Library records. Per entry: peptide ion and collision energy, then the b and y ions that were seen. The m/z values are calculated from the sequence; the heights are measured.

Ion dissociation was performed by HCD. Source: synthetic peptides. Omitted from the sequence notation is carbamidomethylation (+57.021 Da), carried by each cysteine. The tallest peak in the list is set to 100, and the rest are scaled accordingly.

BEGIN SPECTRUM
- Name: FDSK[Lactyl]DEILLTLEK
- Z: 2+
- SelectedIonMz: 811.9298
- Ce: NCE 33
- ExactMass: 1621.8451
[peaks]
147.113 <20> (y1)
263.103 <52> (b2)
276.155 <27> (y2)
350.135 <8> (b3)
389.239 <34> (y3)
490.287 <76> (y4)
550.251 <3> (b4)
603.371 <46> (y5)
637.366 <4> (y10 2+)
665.278 <8> (b5)
680.882 <2> (y11 2+)
716.455 <59> (y6)
794.320 <7> (b6)
829.539 <32> (y7)
907.404 <7> (b7)
958.582 <37> (y8)
1020.488 <4> (b8)
1073.609 <100> (y9)
1273.725 <16> (y10)
1360.757 <24> (y11)
1475.784 <10> (y12)
END SPECTRUM

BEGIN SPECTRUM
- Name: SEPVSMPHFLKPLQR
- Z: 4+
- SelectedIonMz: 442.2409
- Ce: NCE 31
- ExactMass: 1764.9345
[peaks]
175.119 <7> (y1)
217.082 <38> (b2)
257.161 <11> (y4 2+)
303.178 <7> (y2)
321.208 <4> (y5 2+)
379.229 <12> (y9 3+)
416.262 <6> (y3)
422.910 <1> (y10 3+)
451.285 <14> (y7 2+)
451.920 <8> (y11 3+)
484.943 <4> (y12 3+)
513.314 <60> (y4)
517.294 <12> (y13 3+)
519.814 <22> (y8 2+)
568.340 <100> (y9 2+)
633.861 <9> (y10 2+)
641.409 <20> (y5)
677.377 <77> (y11 2+)
726.911 <31> (y12 2+)
754.493 <27> (y6)
901.562 <29> (y7)
1038.621 <7> (y8)
1135.673 <6> (y9)
END SPECTRUM

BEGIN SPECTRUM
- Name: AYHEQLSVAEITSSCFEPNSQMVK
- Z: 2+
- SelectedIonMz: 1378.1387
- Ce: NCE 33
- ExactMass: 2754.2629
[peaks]
246.181 <7> (y2)
372.167 <20> (b3)
501.209 <19> (b4)
629.268 <28> (b5)
742.352 <27> (b6)
803.408 <100> (y7)
829.384 <11> (b7)
928.452 <11> (b8)
932.451 <17> (y8)
999.489 <17> (b9)
1079.519 <13> (y9)
1128.532 <21> (b10)
1241.616 <7> (b11)
END SPECTRUM

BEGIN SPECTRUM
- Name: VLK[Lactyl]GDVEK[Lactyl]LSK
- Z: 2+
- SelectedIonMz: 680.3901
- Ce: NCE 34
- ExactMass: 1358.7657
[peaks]
147.113 <11> (y1)
213.160 <17> (b2)
234.145 <18> (y2)
347.229 <13> (y3)
413.276 <18> (b3)
547.345 <20> (y4)
574.314 <23> (y9 2+)
585.324 <2> (b5)
630.856 <7> (y10 2+)
676.388 <16> (y5)
775.456 <16> (y6)
813.435 <3> (b7)
890.483 <17> (y7)
947.504 <100> (y8)
1013.551 <2> (b8)
1147.620 <49> (y9)
1260.705 <3> (y10)
END SPECTRUM

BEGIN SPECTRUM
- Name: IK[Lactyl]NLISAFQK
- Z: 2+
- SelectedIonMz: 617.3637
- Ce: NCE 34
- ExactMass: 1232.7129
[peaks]
147.113 <31> (y1)
275.171 <20> (y2)
314.207 <59> (b2)
422.240 <35> (y3)
428.250 <75> (b3)
493.277 <17> (y4)
541.334 <16> (b4)
560.822 <3> (y9 2+)
580.309 <61> (y5)
693.393 <45> (y6)
806.477 <35> (y7)
920.520 <100> (y8)
1120.636 <26> (y9)
END SPECTRUM

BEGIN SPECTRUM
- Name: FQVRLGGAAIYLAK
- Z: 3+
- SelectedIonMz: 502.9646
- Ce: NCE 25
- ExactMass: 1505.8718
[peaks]
147.113 <3> (y1)
218.150 <5> (y2)
266.156 <2> (b4 2+)
276.134 <17> (b2)
304.194 <2> (y5 2+)
331.234 <3> (y3)
339.713 <1> (y6 2+)
415.238 <3> (b8 2+)
450.756 <3> (b9 2+)
494.297 <11> (y4)
507.298 <2> (b10 2+)
531.304 <1> (b4)
566.846 <10> (y11 2+)
588.830 <1> (b11 2+)
607.381 <7> (y5)
616.380 <100> (y12 2+)
678.419 <6> (y6)
680.409 <34> (y13 2+)
701.409 <1> (b6)
758.431 <2> (b7)
806.477 <1> (y8)
829.468 <3> (b8)
863.499 <1> (y9)
900.505 <4> (b9)
1013.589 <1> (b10)
END SPECTRUM